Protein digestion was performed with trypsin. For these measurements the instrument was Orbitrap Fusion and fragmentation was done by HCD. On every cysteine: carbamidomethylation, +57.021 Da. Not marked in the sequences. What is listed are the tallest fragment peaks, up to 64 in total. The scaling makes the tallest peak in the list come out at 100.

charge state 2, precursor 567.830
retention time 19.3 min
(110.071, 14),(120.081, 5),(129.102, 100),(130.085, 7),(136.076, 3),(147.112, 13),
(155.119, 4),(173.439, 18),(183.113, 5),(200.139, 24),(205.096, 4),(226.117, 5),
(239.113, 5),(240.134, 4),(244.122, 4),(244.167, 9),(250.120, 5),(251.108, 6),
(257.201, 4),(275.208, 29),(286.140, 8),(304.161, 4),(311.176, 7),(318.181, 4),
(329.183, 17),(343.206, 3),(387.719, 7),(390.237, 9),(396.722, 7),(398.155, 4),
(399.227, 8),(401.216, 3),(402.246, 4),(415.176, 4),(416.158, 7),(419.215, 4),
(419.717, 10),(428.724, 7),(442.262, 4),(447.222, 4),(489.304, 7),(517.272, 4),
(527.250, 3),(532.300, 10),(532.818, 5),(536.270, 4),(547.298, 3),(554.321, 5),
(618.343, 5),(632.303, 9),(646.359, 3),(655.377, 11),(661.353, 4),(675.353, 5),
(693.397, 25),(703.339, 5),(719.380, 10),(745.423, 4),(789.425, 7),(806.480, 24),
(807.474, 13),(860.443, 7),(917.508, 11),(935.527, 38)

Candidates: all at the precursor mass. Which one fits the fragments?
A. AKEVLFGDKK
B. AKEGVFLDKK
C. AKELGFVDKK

Answer: C
Counting the matched b and y ions gives 9 for A, 9 for B and 13 for C.

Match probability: 0.99
Fragment ions: 129.102 y1-H2O; 935.527 y8; 275.208 y2; 693.397 y6; 806.480 y7; 200.139 b2; 329.183 b3; 147.112 y1; 917.508 y8-H2O; 390.237 y3; 311.176 b3-H2O; 860.443 b8; 130.085 y1-NH3; 489.304 y4; 120.081 immonium F; 183.113 b2-NH3; 745.423 b7; 447.222 internal ELGF; 442.262 b4; 318.181 internal LGF; 646.359 b6